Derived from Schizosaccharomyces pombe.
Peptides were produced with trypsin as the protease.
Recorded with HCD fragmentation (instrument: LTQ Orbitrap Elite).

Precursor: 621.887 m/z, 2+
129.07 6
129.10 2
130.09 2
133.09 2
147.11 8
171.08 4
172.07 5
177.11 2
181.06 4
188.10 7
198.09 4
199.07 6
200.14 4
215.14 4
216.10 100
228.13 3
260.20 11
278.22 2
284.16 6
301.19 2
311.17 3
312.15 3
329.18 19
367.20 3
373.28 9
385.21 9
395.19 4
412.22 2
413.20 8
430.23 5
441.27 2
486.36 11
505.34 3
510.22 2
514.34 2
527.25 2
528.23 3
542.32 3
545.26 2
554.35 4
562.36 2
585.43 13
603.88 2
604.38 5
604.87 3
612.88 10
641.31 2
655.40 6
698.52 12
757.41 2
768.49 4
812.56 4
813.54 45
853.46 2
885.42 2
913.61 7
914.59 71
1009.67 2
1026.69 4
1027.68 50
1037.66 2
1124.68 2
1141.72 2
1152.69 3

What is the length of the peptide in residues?
It has 11 residues.

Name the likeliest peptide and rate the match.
{"TNLTN[Deamidated]IVLLLK": "99%"}

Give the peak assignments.
y1 147.11 | y2 260.20 | y3 373.28 | y4 486.36 | y5 585.43 | y6 698.52 | y7 813.54 | y8 914.59 | y9 1027.68 | y9++ 514.34 | y10 1141.72 | b2 216.10 | b3 329.18 | b4 430.23 | b5 545.26 | b7 757.41 | y1-H2O 129.10 | y1-NH3 130.09 | y9-H2O 1009.67 | y9-H2O++ 505.34 | y10-NH3 1124.68 | y10-H2O++ 562.36 | b2-H2O 198.09 | b2-NH3 199.07 | b3-H2O 311.17 | b3-NH3 312.15 | b4-H2O 412.22 | b4-NH3 413.20 | b5-H2O 527.25 | b5-NH3 528.23 | b6-NH3 641.31 | b8-NH3 853.46 | a2 188.10 | a3 301.19 | p-H2O++ 612.88 | internal-NL-CO 200.14 | internal-LT 215.14 | internal-NL 228.13 | internal-N[Deamidated]IVL 441.27

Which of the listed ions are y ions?
y1, y2, y3, y4, y5, y6, y7, y8, y9 and y10.

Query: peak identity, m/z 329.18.
Identity of m/z 329.18: b3 - the first 3 residues (TNL), charge 1+.

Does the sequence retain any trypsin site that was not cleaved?
The peptide contains none.

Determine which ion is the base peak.
That's b2 at m/z 216.10, in other words the first 2 residues (TN), charge 1+.